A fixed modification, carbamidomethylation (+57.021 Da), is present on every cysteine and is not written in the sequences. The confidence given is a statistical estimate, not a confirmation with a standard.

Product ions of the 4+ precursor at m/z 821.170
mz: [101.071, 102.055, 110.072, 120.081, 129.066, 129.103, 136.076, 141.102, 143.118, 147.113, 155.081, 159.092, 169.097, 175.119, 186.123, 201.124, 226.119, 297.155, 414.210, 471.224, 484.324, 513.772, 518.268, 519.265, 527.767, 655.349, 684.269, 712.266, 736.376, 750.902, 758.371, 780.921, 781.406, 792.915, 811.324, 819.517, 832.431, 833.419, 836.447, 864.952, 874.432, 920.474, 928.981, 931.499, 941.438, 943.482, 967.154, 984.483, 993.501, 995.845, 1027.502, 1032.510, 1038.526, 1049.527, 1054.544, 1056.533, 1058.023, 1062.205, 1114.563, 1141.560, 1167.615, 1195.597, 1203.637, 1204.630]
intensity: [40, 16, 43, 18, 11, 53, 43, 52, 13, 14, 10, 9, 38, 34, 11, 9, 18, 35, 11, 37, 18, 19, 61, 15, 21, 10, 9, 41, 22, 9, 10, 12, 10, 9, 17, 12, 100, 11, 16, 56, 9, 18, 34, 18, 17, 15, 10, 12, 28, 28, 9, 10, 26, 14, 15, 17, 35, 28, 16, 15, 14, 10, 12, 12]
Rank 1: PAQSASRENLLEEQGSIALRQEQIDNQTR
Assignment confidence: 99%
Other candidates: none
Modifications: none
Formula: C134H225N45O51
Share of listed intensity explained: 55%
Source protein: Spectrin alpha chain, non-erythrocytic 1 (SPTAN1, Q13813)
Residues: 1026-1054
Organism: Homo sapiens
Precursor neutral mass: 3280.651 Da
Residues the ladder does not order: S4-E8, A18-E22, Q23-D25, N26-T28
Fragment ions:
mz,ion
101.07,Q immonium
102.06,E immonium
141.10,a2
169.10,b2
175.12,y1
201.12,int SI
297.16,b3
414.21,b8^2+
471.22,b9^2+
518.27,y4
527.77,b10^2+
736.38,y12^2+
792.92,y13^2+
836.45,y14^2+
864.95,y15^2+
874.43,y7
920.47,y16-NH3^2+
928.98,y16^2+
941.44,b9
984.48,y17-H2O^2+
993.50,y17^2+
995.85,y26^3+
1038.53,y27^3+
1049.53,y18-NH3^2+
1054.54,b10
1058.02,y18^2+
1062.21,y28^3+
1114.56,y19^2+
1167.62,b11
1195.60,b22-H2O^2+
1204.63,b22^2+

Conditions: Origin (species): Homo sapiens. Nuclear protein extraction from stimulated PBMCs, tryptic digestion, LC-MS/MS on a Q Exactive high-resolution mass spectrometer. Recorded for this sample: material: peripheral blood mononuclear cells; treatment: inflammatory stimulation; extract: nuclear proteins; method: Q Exactive LC-MS/MS. MS2 fragmentation method: HCD.